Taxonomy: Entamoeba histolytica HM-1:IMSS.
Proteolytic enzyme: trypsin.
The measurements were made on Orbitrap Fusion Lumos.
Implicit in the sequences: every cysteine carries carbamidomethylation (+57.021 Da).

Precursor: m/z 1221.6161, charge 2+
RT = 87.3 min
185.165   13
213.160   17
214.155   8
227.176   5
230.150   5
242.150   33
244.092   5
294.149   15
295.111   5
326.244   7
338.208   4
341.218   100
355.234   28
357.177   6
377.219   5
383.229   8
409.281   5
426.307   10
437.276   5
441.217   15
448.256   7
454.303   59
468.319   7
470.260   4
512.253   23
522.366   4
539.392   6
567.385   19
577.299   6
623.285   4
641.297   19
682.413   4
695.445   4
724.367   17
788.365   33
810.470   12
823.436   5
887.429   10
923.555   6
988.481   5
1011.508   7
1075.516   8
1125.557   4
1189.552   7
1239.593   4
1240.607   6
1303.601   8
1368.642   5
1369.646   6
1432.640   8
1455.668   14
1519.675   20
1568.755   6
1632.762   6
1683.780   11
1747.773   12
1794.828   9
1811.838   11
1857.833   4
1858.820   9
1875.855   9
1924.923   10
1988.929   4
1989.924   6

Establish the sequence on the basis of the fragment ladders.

The precursor sits at m/z 1221.6161 with charge 2+, so the neutral mass is 2441.218 Da.

Series: y; read from: C-terminus; start: water plus a proton (19.018):
y2 294.149: +275.131 = a gap that fits F + Q, or K + M(+15.99) (order open)
y3 441.217: +147.068 = F
y4 512.253: +71.036 = A
y5 641.297: +129.044 = E
y6 788.365: +147.068 = F
y7 887.429: +99.064 = V
y8 988.481: +101.052 = T
y9 1075.516: +87.035 = S
y10 1189.552: +114.036 = N
y11 1303.601: +114.049 = N
y12 1432.640: +129.039 = E
y13 1519.675: +87.035 = S
y14 1632.762: +113.087 = L/I
y15 1747.773: +115.011 = D
y17 1988.929: +241.156 = a gap that fits L/I + Q (order open)
Interval from the last y ion to the full peptide (MH+): 453.30 = an open gap

b series, N-terminal end first, starting from the mass of a proton (1.007):
b2 213.160: +212.153 = a gap that fits L/I + V (order open)
b3 341.218: +128.058 = Q
b4 454.303: +113.085 = L/I
b5 567.385: +113.082 = L/I
b6 695.445: +128.060 = Q
b7 810.470: +115.025 = D
b8 923.555: +113.085 = L/I

Sequence with mass gaps: <212.153>QLLQDLSENNSTVFEAF<275.131>. I and L are not distinguished.

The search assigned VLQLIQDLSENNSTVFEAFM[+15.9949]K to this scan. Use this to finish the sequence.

212.153 Da is VL, whose residues add up to 212.152.
275.131 Da is M[+15.9949]K, whose residues add up to 275.130.
The whole peptide comes to 2441.215 Da, against 2441.218 measured.

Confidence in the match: confident
Peak identities:
185.17: a2
213.16: b2
214.16: int. LQ-CO
227.18: int. LI
230.15: y2-CH4SO
242.15: int. LQ
244.09: int. QD
294.15: y2
295.11: int. FM[+15.9949]
341.22: b3
355.23: int. LQL
357.18: int. IQD
377.22: y3-CH4SO
426.31: a4
437.28: b4-NH3
441.22: y3
448.26: y4-CH4SO
454.30: b4
468.32: int. LQLI
470.26: int. LIQD
512.25: y4
539.39: a5
567.39: b5
577.30: y5-CH4SO
623.29: y5-H2O
641.30: y5
695.45: b6
724.37: y6-CH4SO
788.37: y6
810.47: b7
823.44: y7-CH4SO
887.43: y7
923.56: b8
988.48: y8
1011.51: y9-CH4SO
1075.52: y9
1125.56: y10-CH4SO
1189.55: y10
1239.59: y11-CH4SO
1303.60: y11
1368.64: y12-CH4SO
1369.65: y12-CH4SO isotope
1432.64: y12
1455.67: y13-CH4SO
1519.68: y13
1568.76: y14-CH4SO
1632.76: y14
1683.78: y15-CH4SO
1747.77: y15
1811.84: y16-CH4SO
1857.83: y16-H2O
1858.82: y16-NH3
1875.86: y16
1924.92: y17-CH4SO
1988.93: y17
1989.92: y17 isotope